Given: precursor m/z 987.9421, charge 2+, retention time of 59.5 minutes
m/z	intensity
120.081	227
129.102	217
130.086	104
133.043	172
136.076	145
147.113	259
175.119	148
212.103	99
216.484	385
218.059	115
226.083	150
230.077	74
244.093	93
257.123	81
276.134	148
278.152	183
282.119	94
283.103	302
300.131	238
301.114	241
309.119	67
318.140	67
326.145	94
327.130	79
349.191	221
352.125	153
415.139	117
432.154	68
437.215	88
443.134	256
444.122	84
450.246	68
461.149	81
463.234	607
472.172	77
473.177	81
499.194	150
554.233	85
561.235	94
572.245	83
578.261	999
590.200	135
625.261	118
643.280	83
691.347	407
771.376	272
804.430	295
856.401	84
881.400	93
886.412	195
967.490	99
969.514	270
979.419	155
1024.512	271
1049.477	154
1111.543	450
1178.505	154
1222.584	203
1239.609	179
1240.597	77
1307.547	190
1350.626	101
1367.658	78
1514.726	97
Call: ENGC(cam)FQQSGYLLN(deam)NAMK
Certainty: probable
Other candidates: ENGC(cam)FQQSGYLLNN(deam)AMK [outside chance]
Positional isomers that this scan does not fully resolve.
Intensity explained: 66% | Cleavages seen: 15 of 16 | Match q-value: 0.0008 | Organism: Mus musculus | Residues whose order the peaks leave open: E1-N2
Identified fragments for the first candidate:
120.081,immonium F
129.102,y1-H2O
130.086,y1-NH3
133.043,immonium C(cam)
136.076,immonium Y
147.113,y1
218.059,internal GC(cam)
226.083,b2-H2O
230.077,internal N(deam)N
244.093,b2
257.123,internal QQ
276.134,internal FQ
278.152,y2
283.103,b3-H2O
301.114,b3
349.191,y3
432.154,internal N(deam)NAM
443.134,b4-H2O
444.122,b4-NH3
461.149,b4
463.234,y4
561.235,y5-NH3
578.261,y5
590.200,b5-H2O
691.347,y6
804.430,y7
967.490,y8
979.419,precursor-NH3^2+
1024.512,y9
1111.543,y10
1222.584,y11-NH3
1239.609,y11
1350.626,y12-NH3
1367.658,y12
1514.726,y13

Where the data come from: The study's record names Homo sapiens and Mus musculus. The proteins had been digested by trypsin. The data were collected using HCD fragmentation.